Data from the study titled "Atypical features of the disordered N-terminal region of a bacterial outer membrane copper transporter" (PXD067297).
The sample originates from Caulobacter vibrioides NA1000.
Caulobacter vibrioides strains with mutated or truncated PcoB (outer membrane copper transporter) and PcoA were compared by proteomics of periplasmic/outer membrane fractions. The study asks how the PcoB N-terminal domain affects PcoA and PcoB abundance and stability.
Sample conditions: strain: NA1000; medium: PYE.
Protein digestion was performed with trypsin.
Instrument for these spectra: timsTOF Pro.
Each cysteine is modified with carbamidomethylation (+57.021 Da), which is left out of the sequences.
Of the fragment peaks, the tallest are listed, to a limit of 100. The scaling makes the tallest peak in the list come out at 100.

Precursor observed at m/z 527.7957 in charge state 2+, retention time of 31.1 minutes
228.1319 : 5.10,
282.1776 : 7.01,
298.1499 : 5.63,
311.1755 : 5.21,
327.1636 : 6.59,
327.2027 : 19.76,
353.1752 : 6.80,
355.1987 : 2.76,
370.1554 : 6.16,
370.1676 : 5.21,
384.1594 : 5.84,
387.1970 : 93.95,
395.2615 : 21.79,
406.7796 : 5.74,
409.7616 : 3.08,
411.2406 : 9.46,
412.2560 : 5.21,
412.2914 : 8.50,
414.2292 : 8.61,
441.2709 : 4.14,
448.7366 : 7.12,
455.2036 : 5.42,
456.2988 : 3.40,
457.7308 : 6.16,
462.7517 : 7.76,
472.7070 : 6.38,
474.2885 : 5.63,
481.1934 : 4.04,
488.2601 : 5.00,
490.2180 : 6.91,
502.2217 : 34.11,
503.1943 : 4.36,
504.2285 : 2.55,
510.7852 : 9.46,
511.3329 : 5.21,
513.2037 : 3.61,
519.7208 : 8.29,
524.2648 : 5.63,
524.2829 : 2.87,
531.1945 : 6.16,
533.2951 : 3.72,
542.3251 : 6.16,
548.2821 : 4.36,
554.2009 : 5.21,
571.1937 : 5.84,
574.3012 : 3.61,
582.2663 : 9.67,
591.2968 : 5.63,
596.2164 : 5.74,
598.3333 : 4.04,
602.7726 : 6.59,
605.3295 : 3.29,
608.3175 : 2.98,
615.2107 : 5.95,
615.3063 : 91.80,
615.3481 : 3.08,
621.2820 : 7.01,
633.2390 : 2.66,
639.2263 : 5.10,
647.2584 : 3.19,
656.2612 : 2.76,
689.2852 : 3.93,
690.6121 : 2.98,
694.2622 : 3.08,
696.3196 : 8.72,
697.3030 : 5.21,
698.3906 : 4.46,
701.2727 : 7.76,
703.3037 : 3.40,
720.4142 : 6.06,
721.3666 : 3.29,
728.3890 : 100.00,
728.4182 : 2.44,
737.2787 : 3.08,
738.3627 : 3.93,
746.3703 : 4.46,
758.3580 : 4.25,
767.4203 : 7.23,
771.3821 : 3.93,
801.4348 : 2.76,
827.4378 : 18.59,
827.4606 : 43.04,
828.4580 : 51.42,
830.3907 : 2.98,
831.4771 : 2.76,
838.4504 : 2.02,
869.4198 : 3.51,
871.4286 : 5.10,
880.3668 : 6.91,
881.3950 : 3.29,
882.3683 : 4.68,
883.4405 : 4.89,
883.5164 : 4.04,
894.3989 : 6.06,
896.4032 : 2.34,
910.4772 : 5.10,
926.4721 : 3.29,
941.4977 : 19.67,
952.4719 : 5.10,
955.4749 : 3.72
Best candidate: INVIIDPDR
Assignment confidence: confident
PTMs: none | Chemical formula: C46H79N13O15 | Calculated monoisotopic mass: 1053.5819 Da | Matched intensity: 45% | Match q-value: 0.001 | Protein: Cation/multidrug efflux pump AcrB (acrB, A0A0H3CCS3) | Observed mass: 1053.577 Da | Cleavage: one end was not made by the enzyme | Residues the ladder does not order: P7-R9
Assignments: 387.20 -> y3+, 502.22 -> y4+, 615.31 -> y5+, 728.39 -> y6+, 827.46 -> y7+, 414.23 -> y7++, 941.50 -> y8+, 228.13 -> b2+, 327.20 -> b3+, 370.17 -> y3-NH3+, 441.27 -> VIID internal